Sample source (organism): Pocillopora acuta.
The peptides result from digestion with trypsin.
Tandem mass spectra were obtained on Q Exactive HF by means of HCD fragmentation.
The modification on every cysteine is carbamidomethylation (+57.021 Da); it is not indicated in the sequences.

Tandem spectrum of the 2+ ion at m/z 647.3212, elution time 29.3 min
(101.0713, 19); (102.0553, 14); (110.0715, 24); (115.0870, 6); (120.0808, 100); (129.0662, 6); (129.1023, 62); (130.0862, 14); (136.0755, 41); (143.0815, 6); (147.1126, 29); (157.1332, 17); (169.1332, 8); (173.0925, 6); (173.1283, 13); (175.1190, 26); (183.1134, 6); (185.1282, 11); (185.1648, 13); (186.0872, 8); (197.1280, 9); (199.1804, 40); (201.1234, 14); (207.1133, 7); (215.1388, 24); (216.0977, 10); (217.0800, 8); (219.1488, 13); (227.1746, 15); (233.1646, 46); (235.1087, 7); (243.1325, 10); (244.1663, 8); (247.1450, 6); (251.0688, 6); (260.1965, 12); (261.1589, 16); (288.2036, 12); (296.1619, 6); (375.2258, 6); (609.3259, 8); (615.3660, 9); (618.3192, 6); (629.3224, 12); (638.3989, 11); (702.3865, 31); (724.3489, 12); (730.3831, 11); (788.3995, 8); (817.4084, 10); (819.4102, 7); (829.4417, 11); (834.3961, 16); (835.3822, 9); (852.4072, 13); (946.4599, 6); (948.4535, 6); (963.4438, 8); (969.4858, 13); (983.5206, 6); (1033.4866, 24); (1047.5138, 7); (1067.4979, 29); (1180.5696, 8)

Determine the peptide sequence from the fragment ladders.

The precursor, m/z 647.3212 with charge state 2+, has neutral mass 1292.628 Da.

y series, read from the C-terminus, starting from water plus a proton (19.018):
y1 147.1126: +128.0948 = K
y2 244.1663: +97.0537 = P
y(n) 702.3865: +458.2202 = residues left unassigned
y(n) 817.4084: +115.0219 = D
y(n) 946.4599: +129.0515 = E
y(n) 1033.4866: +87.0267 = S
y(n) 1180.5696: +147.0830 = F
From the last y ion up to MH+: 113.07 = L/I

That gives LFSED[458.2202]PK; these steps do not settle the rest. L stands for leucine or isoleucine, which have the same mass.

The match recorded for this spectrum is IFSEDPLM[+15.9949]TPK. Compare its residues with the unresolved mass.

458.2202 = PLM[+15.9949]T (calculated 458.220)
Whole peptide: calculated 1292.632 Da, measured 1292.628.

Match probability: 99%
Peaks accounted for: 102.0553 -> Imm-E | 120.0808 -> Imm-F | 129.1023 -> y1-H2O | 130.0862 -> y1-NH3 | 147.1126 -> y1 | 233.1646 -> a2 | 244.1663 -> y2 | 261.1589 -> b2 | 702.3865 -> y6 | 817.4084 -> y7 | 946.4599 -> y8 | 969.4858 -> y9-CH4SO | 1033.4866 -> y9 | 1180.5696 -> y10
Likely co-fragmented peptide: LLSQQDSFDLK/2 at m/z 647.34, with 227.1746 -> b2 | 260.1965 -> y2 | 375.2258 -> y3 | 609.3259 -> y5 | 724.3489 -> y6 | 852.4072 -> y7 | 1067.4979 -> y9